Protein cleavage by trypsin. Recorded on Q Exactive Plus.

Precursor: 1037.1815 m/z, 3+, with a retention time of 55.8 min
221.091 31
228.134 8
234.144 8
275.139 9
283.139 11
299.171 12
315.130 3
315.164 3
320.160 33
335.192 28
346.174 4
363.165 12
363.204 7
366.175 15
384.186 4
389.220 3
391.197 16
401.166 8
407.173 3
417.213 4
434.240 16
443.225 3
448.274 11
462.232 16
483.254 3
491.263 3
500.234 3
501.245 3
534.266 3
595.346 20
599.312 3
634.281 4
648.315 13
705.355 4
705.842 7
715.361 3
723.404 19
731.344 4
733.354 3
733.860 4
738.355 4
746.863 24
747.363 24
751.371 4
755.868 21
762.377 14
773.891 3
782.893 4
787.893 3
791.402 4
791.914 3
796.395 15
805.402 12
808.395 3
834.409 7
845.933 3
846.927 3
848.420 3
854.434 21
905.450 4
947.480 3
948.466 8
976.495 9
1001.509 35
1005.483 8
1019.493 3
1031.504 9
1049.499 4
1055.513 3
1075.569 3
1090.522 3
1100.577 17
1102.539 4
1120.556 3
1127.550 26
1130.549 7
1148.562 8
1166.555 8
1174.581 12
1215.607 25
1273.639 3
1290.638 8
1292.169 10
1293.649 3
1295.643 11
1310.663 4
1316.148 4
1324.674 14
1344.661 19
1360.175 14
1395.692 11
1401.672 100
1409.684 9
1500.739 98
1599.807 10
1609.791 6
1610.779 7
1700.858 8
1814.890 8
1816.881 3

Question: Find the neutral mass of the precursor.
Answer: A neutral mass of 3108.523 Da follows from (m/z − 1.00728) × 3.

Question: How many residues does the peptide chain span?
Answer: 30 residues in total.

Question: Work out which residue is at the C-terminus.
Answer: Lysine, K.

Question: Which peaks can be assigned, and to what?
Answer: 234.144 -> y2, 335.192 -> y3, 448.274 -> y4, 595.346 -> y5, 723.404 -> y6, 854.434 -> y7, 1001.509 -> y8, 1100.577 -> y9, 1215.607 -> y10, 1344.661 -> y11, 1401.672 -> y12, 1500.739 -> y13, 1599.807 -> y14, 1700.858 -> y15, 1814.890 -> y16, 1174.581 -> y22^2, 1360.175 -> y26^2, 1395.692 -> y27^2, 221.091 -> b2, 320.160 -> b3, 391.197 -> b4, 462.232 -> b5, 634.281 -> b7, 762.377 -> b8, 1127.550 -> b12, 1295.643 -> b14, 648.315 -> b14^2, 1409.684 -> b15, 755.868 -> b16^2, 1609.791 -> b17, 805.402 -> b17^2, 1005.483 -> b21^2, 791.402 -> y14-H2O^2, 1316.148 -> y25-NH3^2, 501.245 -> b6-H2O, 746.863 -> b16-H2O^2, 747.363 -> b16-NH3^2, 796.395 -> b17-H2O^2, 845.933 -> b18-H2O^2, 363.204 -> a4, 434.240 -> a5, 1031.504 -> precursor-NH3^3, 228.134 -> int. GVA, 283.139 -> int. NPA, 299.171 -> int. GVAA, 315.130 -> int. AAGD, 315.164 -> int. NTV, 366.175 -> int. PGPN, 384.186 -> int. PANT, 389.220 -> int. QFI, 401.166 -> int. VGED, 407.173 -> int. FMQ, 483.254 -> int. PANTV, 534.266 -> int. PGPNPA

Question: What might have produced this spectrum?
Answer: YGVAAGDKPGPNPANTVVGEDVFMQFITSK
Assignment confidence: 0.99
Other contenders: -